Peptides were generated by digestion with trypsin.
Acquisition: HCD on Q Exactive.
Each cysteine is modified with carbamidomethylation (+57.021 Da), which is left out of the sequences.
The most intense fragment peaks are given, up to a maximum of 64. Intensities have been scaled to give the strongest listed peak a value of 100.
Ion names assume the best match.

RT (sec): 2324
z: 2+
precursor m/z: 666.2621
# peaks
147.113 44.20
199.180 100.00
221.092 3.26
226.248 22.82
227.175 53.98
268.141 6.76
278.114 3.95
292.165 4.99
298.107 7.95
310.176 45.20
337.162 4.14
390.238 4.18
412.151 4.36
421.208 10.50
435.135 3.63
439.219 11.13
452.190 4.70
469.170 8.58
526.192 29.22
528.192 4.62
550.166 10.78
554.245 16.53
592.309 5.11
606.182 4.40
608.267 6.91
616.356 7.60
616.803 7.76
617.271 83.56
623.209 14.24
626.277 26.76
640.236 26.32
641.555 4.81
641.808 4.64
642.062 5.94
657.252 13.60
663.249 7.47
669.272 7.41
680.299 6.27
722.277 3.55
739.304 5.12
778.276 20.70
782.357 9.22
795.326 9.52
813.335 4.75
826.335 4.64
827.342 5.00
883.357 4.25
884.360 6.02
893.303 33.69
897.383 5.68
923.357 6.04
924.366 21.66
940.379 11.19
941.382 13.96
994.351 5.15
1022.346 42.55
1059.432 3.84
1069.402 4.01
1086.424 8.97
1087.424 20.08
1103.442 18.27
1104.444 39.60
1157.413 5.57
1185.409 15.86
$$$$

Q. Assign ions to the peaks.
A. y1 +K at 147.113, y2 +Y at 310.176, y3 +E at 439.219, y4 +D at 554.245, y5 +D at 669.272, y6 +L at 782.357, y7 +D at 897.383, b2 +(pyro)-QR at 268.141, b3 +S(ph) at 435.135, b4 +D at 550.166, b5 +L at 663.249, b6 +D at 778.276, b7 +D at 893.303, b8 +E at 1022.346, b9 +Y at 1185.409, y2-H2O at 292.165, y3-H2O at 421.208, b3-H3PO4 at 337.162, b4-H3PO4 at 452.190, b6-H3PO4 at 680.299, b7-H3PO4 at 795.326, b8-H3PO4 at 924.366, b9-H3PO4 at 1087.424, a8 at 994.351, a9 at 1157.413, parent-H3PO4^2 at 617.271, parent-H2O^2 at 657.252

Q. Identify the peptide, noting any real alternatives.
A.
- (pyro)-QRS(ph)DLDDEYK [almost certain, 99%]